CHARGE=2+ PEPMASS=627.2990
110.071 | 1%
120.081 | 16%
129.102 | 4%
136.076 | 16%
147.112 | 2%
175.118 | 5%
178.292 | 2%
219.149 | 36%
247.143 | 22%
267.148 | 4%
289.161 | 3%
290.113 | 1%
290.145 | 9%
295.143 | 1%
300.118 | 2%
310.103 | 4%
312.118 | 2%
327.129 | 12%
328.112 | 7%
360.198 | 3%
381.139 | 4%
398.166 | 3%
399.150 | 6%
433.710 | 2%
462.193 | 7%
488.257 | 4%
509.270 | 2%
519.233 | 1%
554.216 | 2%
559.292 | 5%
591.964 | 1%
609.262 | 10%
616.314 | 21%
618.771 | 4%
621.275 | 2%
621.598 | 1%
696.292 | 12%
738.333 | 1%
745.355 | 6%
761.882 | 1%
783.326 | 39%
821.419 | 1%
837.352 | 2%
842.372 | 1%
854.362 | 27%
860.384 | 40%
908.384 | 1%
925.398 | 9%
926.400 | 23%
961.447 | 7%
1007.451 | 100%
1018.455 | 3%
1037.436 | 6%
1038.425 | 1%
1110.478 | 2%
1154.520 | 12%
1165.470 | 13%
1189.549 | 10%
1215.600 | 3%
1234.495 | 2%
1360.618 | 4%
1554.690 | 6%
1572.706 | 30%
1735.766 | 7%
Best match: VFFS(+27.99)EGAQANR
Probability correct: 0.90
Next best: nothing close
Modified residues: formylation on S4; Precursor error: -0.2 ppm; Explained intensity: 47%; Backbone bonds with an ion: 10 of 10; Organism: Mus musculus; Order not fixed by the main ion series: none
Ion assignments: 120.081: imm F | 175.118: y1 | 219.149: a2 | 247.143: b2 | 267.148: internal-FF-CO | 289.161: y2 | 295.143: internal-FF | 360.198: y3 | 488.257: y4 | 559.292: y5 | 616.314: y6 | 745.355: y7 | 842.372: y8-H2O | 860.384: y8 | 1007.451: y9 | 1154.520: y10

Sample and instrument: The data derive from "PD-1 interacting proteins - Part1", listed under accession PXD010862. Organism: Mus musculus. The sample: material: CD4+ effector T cells; extract: Strep-Tactin affinity purification of PD-1 complexes. Protease used: trypsin. Recorded on Orbitrap Fusion Lumos. Note that fragments of known charge are reported as if singly charged.